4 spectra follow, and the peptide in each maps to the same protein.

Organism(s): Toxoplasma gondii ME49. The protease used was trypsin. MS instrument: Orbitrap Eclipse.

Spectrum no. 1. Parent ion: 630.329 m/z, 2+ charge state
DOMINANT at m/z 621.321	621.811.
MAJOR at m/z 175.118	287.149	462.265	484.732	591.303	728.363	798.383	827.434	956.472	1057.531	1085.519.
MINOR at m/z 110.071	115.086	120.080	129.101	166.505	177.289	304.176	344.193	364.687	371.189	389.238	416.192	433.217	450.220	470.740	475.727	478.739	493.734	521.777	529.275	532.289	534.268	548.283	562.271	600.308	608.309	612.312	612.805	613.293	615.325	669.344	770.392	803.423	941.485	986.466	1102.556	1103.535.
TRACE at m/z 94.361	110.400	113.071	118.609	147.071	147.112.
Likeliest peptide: FREVHETSVR
Estimated confidence: 99%
Peak assignments:
110.071,imm. H
120.080,imm. F
175.118,y1
287.149,b2-17
304.176,b2
344.193,y3-17
364.687,y6^2+
416.192,b3-17
433.217,b3
450.220,b7^2+
462.265,y4
478.739,y8^2+
484.732,b8-18^2+
493.734,b8^2+
532.289,b4
534.268,b9-18^2+
548.283,y9-17^2+
591.303,y5
621.321,precursor-18^2+
621.811,precursor-17^2+
669.344,b5
728.363,y6
770.392,a6
798.383,b6
827.434,y7
956.472,y8
986.466,b8
1057.531,a9
1085.519,b9

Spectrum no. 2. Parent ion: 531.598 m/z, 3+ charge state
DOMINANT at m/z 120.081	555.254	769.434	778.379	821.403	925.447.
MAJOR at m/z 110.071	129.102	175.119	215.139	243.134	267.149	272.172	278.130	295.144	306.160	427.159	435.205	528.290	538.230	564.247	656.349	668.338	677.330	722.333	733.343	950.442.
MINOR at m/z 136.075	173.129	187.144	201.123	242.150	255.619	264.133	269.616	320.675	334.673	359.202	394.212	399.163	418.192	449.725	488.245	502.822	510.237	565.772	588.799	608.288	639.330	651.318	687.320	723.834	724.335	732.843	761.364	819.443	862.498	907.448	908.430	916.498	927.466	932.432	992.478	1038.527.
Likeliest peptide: KSSDHIFTIEEMR
Estimated confidence: 99%
Peak assignments:
110.071,imm. H
120.081,imm. F
175.119,y1
187.144,TI-28 internal
215.139,TI internal
243.134,IE internal
269.616,b5-17^2+
278.130,b5^2+
306.160,y2
334.673,b6^2+
418.192,b4
427.159,SSDH internal
435.205,y3
449.725,b8-18^2+
538.230,b5-17
555.254,b5
564.247,y4
651.318,b6-17
668.338,b6
677.330,y5
723.834,y12-18^2+
724.335,y12-17^2+
732.843,y12^2+
778.379,y6
925.447,y7
1038.527,y8
Likely co-fragmented peptide: FFLQQQPR, charge 2, m/z 532.29; its peaks: y2 272.172, b2 295.144, y4 528.290, y5 656.349, y6 769.434, y7 916.498

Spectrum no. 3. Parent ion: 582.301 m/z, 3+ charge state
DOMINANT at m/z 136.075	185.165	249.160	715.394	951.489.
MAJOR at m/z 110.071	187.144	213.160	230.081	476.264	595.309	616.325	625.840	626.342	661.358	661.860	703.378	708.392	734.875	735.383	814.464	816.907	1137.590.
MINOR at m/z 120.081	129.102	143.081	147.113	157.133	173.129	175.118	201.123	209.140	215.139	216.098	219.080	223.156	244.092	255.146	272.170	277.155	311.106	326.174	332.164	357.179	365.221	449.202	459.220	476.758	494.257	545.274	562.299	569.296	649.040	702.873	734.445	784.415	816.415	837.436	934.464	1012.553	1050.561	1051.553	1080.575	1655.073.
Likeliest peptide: LYM(+15.99)AIGEHVVAC(+57.02)IPR
Estimated confidence: 99%
Peak assignments:
110.071,imm. H
136.075,imm. Y
175.118,y1
249.160,a2
255.146,y2-17
272.170,y2
277.155,b2
332.164,M(+15.99)AI internal
476.264,y8^2+
569.296,y10^2+
616.325,y5
625.840,y11^2+
626.342,y11^2+ isotope
661.358,y12^2+
661.860,y12^2+ isotope
702.873,y13-64^2+
715.394,y6
734.875,y13^2+
814.464,y7
816.415,y14^2+
1080.575,y9
1137.590,y10

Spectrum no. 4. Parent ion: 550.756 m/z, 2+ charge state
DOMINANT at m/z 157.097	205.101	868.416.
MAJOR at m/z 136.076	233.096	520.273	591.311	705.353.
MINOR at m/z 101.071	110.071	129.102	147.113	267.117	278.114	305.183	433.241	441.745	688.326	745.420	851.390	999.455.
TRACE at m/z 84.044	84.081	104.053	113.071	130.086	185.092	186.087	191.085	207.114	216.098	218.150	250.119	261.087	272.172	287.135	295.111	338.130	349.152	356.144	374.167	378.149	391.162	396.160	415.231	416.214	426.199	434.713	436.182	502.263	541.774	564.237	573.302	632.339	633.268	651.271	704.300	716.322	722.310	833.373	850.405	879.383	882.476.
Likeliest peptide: TMYNASQSAK
Estimated confidence: 99%
Peak assignments:
84.044,imm. Q-17
84.081,imm. K-17
101.071,imm. Q
104.053,imm. M
129.102,y1-18
130.086,y1-17
136.076,imm. Y
147.113,y1
186.087,NA internal
205.101,a2
216.098,SQ internal
218.150,y2
233.096,b2
250.119,YN-28 internal
267.117,MY-28 internal
278.114,YN internal
287.135,ASQ internal
295.111,MY internal
305.183,y3
349.152,YNA internal
374.167,ASQS internal
378.149,b3-18
396.160,b3
415.231,y4-18
416.214,y4-17
426.199,y8-17^2+
433.241,y4
434.713,y8^2+
436.182,YNAS internal
502.263,y5-18
520.273,y5
573.302,y6-18
591.311,y6
688.326,y7-17
705.353,y7
850.405,y8-18
851.390,y8-17
868.416,y8
999.455,y9

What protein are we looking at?
Transmembrane protein (TGME49_313080, A0A125YIQ9).

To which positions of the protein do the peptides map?
FREVHETSVR (107-116), TMYNASQSAK (141-150), KSSDHIFTIEEMR (233-245), LYMAIGEHVVACIPR (254-268).

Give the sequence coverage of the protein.
Coverage: 48 of 455 residues, 11%.